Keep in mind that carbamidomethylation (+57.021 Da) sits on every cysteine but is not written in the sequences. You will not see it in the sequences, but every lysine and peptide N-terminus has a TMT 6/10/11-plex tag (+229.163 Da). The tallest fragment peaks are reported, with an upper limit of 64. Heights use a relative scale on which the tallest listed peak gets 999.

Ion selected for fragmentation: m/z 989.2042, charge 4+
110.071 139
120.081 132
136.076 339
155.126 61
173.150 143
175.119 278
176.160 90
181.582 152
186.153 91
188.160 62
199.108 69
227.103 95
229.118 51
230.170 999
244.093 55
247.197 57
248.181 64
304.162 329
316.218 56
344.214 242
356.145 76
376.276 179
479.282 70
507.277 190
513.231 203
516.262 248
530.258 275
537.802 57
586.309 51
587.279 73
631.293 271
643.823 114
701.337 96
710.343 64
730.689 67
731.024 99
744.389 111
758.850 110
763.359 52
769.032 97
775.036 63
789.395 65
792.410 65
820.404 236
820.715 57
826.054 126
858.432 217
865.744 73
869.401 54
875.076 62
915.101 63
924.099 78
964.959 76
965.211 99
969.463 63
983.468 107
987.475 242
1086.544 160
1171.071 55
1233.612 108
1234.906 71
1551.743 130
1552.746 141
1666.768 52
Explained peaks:
* 230.170 = intact tag
* 304.162 = y2
* 175.119 = y1
* 530.258 = y4
* 631.293 = b4
* 516.262 = b3
* 344.214 = b1
* 987.475 = y8
* 858.432 = y7
* 513.231 = y4-17
* 1086.544 = y9
* 1552.746 = y13 iso1
* 120.081 = imm F
* 1551.743 = y13
* 643.823 = b8-98^2
* 744.389 = y6
* 758.850 = b10-98^2
* 1233.612 = y10
* 701.337 = b9-98^2
* 227.103 = int. PE
* 356.145 = int. PEE
* 199.108 = int. TP
* 969.463 = y8-18
* 316.218 = a1
* 244.093 = int. EN
* 1666.768 = y14
* 586.309 = b7-98^2
* 229.118 = int. VE
Top candidate: NGDDNKS(+79.97)DDDNKSDDGNFFVENITPEER [0.99]
Mods: phosphorylation on S7
Theoretical neutral mass: 3952.7845 Da
Share of listed intensity explained: 59%
Cleavages seen: 13 of 27
Stretches of unproven order: G2-D3, N5-D14, G16-F18, I23-T24, P25-E26

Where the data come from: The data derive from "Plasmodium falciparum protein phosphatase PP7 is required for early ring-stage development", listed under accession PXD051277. Sample organism: Plasmodium falciparum 3D7. Saponin-lysed schizont pellets, urea lysis, LysC/trypsin digestion, TMT10plex labelling and pooling, SMOAC (TiO2 then Fe-NTA) phosphopeptide enrichment, basic reversed-phase fractionation; Orbitrap Eclipse with HCD MS2 or SPS-MS3 acquisition. Sample conditions: strain: 3D7 DiCre PP7-HA:loxP; material: schizonts (saponin-lysed parasite pellet); medium: RPMI 1640 with Albumax II in human erythrocytes; extract: SMOAC phosphopeptide enrichment, basic reversed-phase fractionation; tmt channels: vehicle (DMSO) vs rapamycin-induced PP7 disruption, 5 each; fraction: fraction 4. The proteins underwent trypsin digestion. The mass spectrometer used was Orbitrap Eclipse, with HCD as the fragmentation method.